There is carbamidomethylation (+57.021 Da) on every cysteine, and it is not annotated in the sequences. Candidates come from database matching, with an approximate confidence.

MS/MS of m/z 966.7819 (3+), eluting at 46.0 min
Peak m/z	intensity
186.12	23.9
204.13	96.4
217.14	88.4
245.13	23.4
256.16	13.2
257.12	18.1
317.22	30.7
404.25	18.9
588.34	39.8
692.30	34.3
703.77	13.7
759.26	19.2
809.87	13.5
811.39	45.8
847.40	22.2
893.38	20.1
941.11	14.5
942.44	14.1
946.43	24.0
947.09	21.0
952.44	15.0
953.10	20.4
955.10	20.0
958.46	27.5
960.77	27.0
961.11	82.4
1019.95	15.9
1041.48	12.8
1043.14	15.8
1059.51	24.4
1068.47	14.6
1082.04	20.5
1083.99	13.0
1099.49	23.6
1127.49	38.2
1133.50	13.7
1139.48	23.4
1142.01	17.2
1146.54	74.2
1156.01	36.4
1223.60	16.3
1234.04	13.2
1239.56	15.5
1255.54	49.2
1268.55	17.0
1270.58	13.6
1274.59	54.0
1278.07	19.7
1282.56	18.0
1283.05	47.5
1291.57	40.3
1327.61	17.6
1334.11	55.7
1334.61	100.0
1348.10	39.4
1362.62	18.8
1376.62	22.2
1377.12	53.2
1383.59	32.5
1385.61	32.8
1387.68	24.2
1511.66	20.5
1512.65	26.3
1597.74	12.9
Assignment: not identified
Observed mass: 2897.324 Da

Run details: The sample under study is from Thermochaetoides thermophila. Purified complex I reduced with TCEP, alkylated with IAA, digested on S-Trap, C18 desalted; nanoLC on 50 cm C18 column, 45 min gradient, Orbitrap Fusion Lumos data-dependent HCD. The protease here was trypsin. Precursors were fragmented using HCD; instrument: Orbitrap Fusion Lumos.